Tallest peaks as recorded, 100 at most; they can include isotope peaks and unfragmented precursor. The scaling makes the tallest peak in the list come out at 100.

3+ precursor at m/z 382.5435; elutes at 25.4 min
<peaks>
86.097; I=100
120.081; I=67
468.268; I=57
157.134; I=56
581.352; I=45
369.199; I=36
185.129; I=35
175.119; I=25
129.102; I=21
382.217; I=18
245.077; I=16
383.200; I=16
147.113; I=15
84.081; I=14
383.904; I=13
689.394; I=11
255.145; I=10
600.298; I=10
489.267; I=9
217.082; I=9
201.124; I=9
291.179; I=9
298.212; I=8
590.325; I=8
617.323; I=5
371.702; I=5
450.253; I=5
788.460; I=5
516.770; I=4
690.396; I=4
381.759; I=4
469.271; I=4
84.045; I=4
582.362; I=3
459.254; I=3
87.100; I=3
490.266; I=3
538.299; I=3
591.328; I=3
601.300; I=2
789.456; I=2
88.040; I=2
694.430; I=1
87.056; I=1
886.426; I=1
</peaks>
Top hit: IDEVVSRAEK - 0.99
Formula: C48H84N14O18
Calculated mass: 1144.6088 Da
Bonds covered: 6 of 9
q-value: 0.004
From protein: RNA demethylase ALKBH5 (Alkbh5, Q3TSG4)
Location: 108-117
Protein's organism: Mus musculus
Ion assignments:
y1 +K 147.113
y5 590.325
y6 +V 689.394
y7 +V 788.460
y8^2 +E 459.254
y9^2 +D 516.770
y1-18 129.102
y8-18^2 450.253
a2 201.124
immonium E-18 84.045
immonium K-17 84.081
immonium L/I 86.097
immonium D 88.040
immonium L/I 13C 87.100
y5 13C 591.328
y6 13C 690.396
Probably co-isolated: ALIVGHR (2+), giving y1 175.119, b2 185.129, b3 298.212, y3 369.199, y4 468.268, y5 581.352

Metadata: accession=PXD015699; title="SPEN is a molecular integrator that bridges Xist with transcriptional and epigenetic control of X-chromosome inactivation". Sample source (organism): Mus musculus. The sample: material: nuclear extract; extract: GFP-trap immunoprecipitate. Digestion was done with trypsin. For these measurements the instrument was Q Exactive HF-X and fragmentation was done by HCD.